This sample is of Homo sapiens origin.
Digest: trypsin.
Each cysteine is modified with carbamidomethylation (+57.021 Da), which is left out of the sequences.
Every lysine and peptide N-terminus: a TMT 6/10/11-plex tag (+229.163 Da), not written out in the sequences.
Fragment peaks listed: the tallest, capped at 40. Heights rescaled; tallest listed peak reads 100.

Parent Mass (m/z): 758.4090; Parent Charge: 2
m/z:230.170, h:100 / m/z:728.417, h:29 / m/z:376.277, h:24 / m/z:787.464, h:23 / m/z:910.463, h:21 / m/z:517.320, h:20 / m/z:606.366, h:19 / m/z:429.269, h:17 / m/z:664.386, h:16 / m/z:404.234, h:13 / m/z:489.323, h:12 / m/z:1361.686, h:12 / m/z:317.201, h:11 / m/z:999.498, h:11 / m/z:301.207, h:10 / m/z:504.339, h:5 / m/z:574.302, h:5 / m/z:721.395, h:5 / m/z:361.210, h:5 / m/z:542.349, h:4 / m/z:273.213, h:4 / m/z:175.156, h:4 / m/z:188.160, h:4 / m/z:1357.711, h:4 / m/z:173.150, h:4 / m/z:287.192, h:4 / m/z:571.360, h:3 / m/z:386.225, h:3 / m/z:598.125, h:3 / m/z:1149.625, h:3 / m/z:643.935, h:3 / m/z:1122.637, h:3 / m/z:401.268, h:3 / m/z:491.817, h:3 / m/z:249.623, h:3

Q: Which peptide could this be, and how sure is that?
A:
1. SSLFMDTEK: almost certain

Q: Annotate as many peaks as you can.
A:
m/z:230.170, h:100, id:tag ion / m/z:728.417, h:29, id:? / m/z:376.277, h:24, id:y1 / m/z:787.464, h:23, id:? / m/z:910.463, h:21, id:b6 / m/z:517.320, h:20, id:b3 / m/z:606.366, h:19, id:y3 / m/z:429.269, h:17, id:? / m/z:664.386, h:16, id:b4 / m/z:404.234, h:13, id:b2 / m/z:489.323, h:12, id:a3 / m/z:1361.686, h:12, id:? / m/z:317.201, h:11, id:b1 / m/z:999.498, h:11, id:y6 / m/z:301.207, h:10, id:? / m/z:504.339, h:5, id:? / m/z:574.302, h:5, id:? / m/z:721.395, h:5, id:y4 / m/z:361.210, h:5, id:? / m/z:542.349, h:4, id:? / m/z:273.213, h:4, id:? / m/z:175.156, h:4, id:? / m/z:188.160, h:4, id:? / m/z:1357.711, h:4, id:? / m/z:173.150, h:4, id:? / m/z:287.192, h:4, id:? / m/z:571.360, h:3, id:? / m/z:386.225, h:3, id:b2-H2O / m/z:598.125, h:3, id:? / m/z:1149.625, h:3, id:? / m/z:643.935, h:3, id:? / m/z:1122.637, h:3, id:? / m/z:401.268, h:3, id:? / m/z:491.817, h:3, id:? / m/z:249.623, h:3, id:?

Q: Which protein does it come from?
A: Wee1-like protein kinase (WEE1, P30291), residues 211 to 219.

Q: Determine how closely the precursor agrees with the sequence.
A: Computed m/z 758.4101, giving -1.4 ppm error.